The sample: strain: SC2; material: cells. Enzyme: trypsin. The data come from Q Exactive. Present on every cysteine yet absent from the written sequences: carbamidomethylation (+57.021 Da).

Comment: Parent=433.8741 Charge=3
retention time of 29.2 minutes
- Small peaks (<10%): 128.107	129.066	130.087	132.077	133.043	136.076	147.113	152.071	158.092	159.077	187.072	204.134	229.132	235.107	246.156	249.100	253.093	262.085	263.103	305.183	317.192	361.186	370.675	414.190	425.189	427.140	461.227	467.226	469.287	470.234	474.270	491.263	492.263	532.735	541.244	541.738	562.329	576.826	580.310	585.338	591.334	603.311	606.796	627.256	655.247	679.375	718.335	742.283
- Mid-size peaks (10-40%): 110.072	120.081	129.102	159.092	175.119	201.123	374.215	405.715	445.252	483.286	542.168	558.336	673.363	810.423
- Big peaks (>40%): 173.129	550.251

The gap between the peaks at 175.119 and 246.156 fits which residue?
A residue mass of 71.037, that of alanine (A), matches the observed gap of 71.037.

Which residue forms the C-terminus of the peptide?
Arginine (R).

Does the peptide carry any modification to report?
No, nothing to report.

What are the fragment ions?
173.129 (a2) | 550.251 (y10++) | 405.715 (y8++) | 374.215 (y4) | 445.252 (y5) | 110.072 (imm(H)) | 673.363 (y7) | 558.336 (y6) | 175.119 (y1) | 201.123 (b2) | 810.423 (y8) | 542.168 (internal-CEHD) | 541.738 (y10-NH3++) | 133.043 (imm(C(cam))) | 253.093 (internal-HD) | 427.140 (internal-CEH) | 541.244 (y10-H2O++) | 742.283 (b6) | 461.227 (y9-H2O++) | 246.156 (y2) | 606.796 (y11++) | 158.092 (y1-NH3) | 229.132 (y2-NH3) | 627.256 (b5) | 129.066 (internal-AG) | 317.192 (y3) | 470.234 (y9++)

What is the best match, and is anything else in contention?
SLCEHDLAGAAR - near certain

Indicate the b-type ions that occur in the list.
b2, b5 and b6.

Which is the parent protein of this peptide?
Phosphoglycerate kinase (pgk, A0A3G8M6X9, Methylocystis rosea), residues 237 to 248.

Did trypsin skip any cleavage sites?
None.

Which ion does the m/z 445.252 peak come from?
m/z 445.252 represents y5, namely the last 5 residues (AGAAR), charge 1+.